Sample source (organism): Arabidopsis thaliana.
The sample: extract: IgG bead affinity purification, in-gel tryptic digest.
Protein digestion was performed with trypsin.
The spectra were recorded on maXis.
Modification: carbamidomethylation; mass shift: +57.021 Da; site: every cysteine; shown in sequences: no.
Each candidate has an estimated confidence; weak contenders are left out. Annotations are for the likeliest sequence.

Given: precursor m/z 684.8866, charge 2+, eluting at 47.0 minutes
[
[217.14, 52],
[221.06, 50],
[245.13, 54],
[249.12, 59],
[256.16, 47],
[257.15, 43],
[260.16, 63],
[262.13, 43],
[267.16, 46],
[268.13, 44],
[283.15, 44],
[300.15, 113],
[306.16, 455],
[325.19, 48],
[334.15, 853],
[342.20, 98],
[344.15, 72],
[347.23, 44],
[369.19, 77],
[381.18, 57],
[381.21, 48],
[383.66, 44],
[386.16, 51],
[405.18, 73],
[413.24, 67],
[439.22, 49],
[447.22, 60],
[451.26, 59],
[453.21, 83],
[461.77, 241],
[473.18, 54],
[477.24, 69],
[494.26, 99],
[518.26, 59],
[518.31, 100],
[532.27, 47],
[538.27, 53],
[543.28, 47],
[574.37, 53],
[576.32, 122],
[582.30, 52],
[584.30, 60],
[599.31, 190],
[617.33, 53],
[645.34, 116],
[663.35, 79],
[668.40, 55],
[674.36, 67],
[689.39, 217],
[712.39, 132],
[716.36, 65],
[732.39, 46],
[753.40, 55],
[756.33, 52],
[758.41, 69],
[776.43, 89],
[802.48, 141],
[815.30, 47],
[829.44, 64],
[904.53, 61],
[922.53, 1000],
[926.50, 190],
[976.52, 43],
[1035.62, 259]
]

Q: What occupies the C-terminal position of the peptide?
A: That is lysine (K).

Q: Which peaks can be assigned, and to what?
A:
* 922.53 = y(8)
* 334.15 = b(2)
* 306.16 = a(2)
* 1035.62 = y(9)
* 461.77 = y(8)^2
* 599.31 = y(5)
* 712.39 = y(6)
* 576.32 = int(PLLHD)
* 518.31 = y(9)^2
* 453.21 = int(LHDS)
* 663.35 = int(PLLHDS)
* 413.24 = y(7)^2
* 904.53 = y(8)-H2O
* 347.23 = y(3)

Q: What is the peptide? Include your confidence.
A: FWLPLLHDSLK
Confidence in the match: high, 99%

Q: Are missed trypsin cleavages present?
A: None were missed.

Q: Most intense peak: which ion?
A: m/z 922.53 is y(8): the last 8 residues (PLLHDSLK), charge 1+.

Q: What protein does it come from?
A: Nuclear pore complex protein NUP85 (NUP85, Q8RXH2), residues 643 to 653 (shared; other genes: 1).